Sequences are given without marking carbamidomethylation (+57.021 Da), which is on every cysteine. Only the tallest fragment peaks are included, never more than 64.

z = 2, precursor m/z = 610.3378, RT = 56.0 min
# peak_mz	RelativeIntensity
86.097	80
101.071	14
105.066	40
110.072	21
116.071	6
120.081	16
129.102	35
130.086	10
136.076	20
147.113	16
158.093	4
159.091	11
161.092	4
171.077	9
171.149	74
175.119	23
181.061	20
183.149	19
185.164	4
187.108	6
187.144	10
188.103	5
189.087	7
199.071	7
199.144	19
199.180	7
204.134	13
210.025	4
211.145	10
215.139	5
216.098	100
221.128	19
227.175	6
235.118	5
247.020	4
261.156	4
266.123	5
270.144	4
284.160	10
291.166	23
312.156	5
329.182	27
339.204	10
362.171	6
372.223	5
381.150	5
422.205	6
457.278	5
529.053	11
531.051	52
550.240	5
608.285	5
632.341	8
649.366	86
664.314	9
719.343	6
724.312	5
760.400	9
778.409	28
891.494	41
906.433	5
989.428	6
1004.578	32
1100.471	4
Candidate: SQLLEPYTLR (99%)
Modified residues: none
Elemental formula: C55H90N14O17
Monoisotopic mass: 1218.6608 Da
Error: +0.2 ppm
Explained intensity: 49%
Backbone bonds with an ion: 5 of 9
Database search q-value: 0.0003
Measured neutral mass: 1218.661 Da
Peak assignments: 175.119 y1, 649.366 y5, 778.409 y6, 891.494 y7, 1004.578 y8, 216.098 b2, 329.182 b3, 158.093 y1-NH3, 372.223 y3-NH3, 632.341 y5-NH3, 760.400 y6-H2O, 199.071 b2-NH3, 312.156 b3-NH3, 188.103 a2, 187.144 TL-CO internal, 199.180 LL-CO internal, 215.139 TL internal, 227.175 LL internal, 362.171 PYT internal, 86.097 Imm-L/I, 101.071 Imm-Q, 136.076 Imm-Y

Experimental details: Cleaved with trypsin. Peptides were fragmented with HCD and the spectra were recorded on Q Exactive.